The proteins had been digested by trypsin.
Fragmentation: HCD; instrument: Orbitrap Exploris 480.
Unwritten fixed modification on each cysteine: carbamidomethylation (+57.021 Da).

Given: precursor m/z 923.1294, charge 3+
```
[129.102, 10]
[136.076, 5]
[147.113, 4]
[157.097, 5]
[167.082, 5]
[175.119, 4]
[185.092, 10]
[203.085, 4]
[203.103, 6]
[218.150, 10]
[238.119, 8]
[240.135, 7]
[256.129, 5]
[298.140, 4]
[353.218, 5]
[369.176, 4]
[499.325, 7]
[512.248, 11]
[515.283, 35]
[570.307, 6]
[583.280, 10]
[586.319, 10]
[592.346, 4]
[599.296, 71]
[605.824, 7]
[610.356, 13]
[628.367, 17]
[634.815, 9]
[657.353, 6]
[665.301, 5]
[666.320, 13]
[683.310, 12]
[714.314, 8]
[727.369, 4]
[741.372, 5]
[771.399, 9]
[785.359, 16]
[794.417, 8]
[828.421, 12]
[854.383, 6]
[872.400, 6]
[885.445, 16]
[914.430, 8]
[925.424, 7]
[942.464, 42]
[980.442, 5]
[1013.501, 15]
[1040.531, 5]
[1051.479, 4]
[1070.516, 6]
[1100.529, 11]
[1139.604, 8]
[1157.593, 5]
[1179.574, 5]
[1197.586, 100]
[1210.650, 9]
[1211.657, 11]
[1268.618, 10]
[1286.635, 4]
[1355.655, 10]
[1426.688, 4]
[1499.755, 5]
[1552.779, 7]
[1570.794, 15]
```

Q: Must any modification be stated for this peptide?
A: No, nothing to report.

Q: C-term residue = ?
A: K, lysine.

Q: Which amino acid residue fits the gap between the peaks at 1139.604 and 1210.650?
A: The peaks are 71.046 apart, matching alanine (A) with residue mass 71.037.

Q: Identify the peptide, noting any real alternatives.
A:
- EKLASVPSGGGGVAMASAPSAGGGGGAAPAEAK - confident

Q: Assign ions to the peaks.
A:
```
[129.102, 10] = y1-18
[136.076, 5] = unknown
[147.113, 4] = y1
[157.097, 5] = int(GV)
[167.082, 5] = int(PS-18)
[175.119, 4] = unknown
[185.092, 10] = int(PS)
[203.085, 4] = int(AM)
[203.103, 6] = unknown
[218.150, 10] = y2
[238.119, 8] = int(SAP-18)
[240.135, 7] = b2-18
[256.129, 5] = int(SAP)
[298.140, 4] = int(PAE)
[353.218, 5] = b3-18
[369.176, 4] = int(APAE)
[499.325, 7] = unknown
[512.248, 11] = unknown
[515.283, 35] = y5
[570.307, 6] = b13(2+)
[583.280, 10] = unknown
[586.319, 10] = y6
[592.346, 4] = unknown
[599.296, 71] = y15(2+)
[605.824, 7] = b14(2+)
[610.356, 13] = b6-18
[628.367, 17] = b6
[634.815, 9] = y16(2+)
[657.353, 6] = y7
[665.301, 5] = unknown
[666.320, 13] = unknown
[683.310, 12] = unknown
[714.314, 8] = unknown
[727.369, 4] = unknown
[741.372, 5] = b17-18(2+)
[771.399, 9] = y9
[785.359, 16] = unknown
[794.417, 8] = unknown
[828.421, 12] = y10
[854.383, 6] = unknown
[872.400, 6] = unknown
[885.445, 16] = y11
[914.430, 8] = unknown
[925.424, 7] = unknown
[942.464, 42] = y12
[980.442, 5] = unknown
[1013.501, 15] = y13
[1040.531, 5] = b12
[1051.479, 4] = unknown
[1070.516, 6] = y27(2+)
[1100.529, 11] = y14
[1139.604, 8] = b13
[1157.593, 5] = unknown
[1179.574, 5] = y15-18
[1197.586, 100] = y15
[1210.650, 9] = b14
[1211.657, 11] = b14 M+1
[1268.618, 10] = y16
[1286.635, 4] = unknown
[1355.655, 10] = y17
[1426.688, 4] = y18
[1499.755, 5] = b17
[1552.779, 7] = b18-18
[1570.794, 15] = b18
```
Probable second peptide in the scan: SEDQVESYIKPSSYGR (2+, m/z 922.93): y1 175.119, y6 666.320, y7 794.417, y10 1157.593, y11 1286.635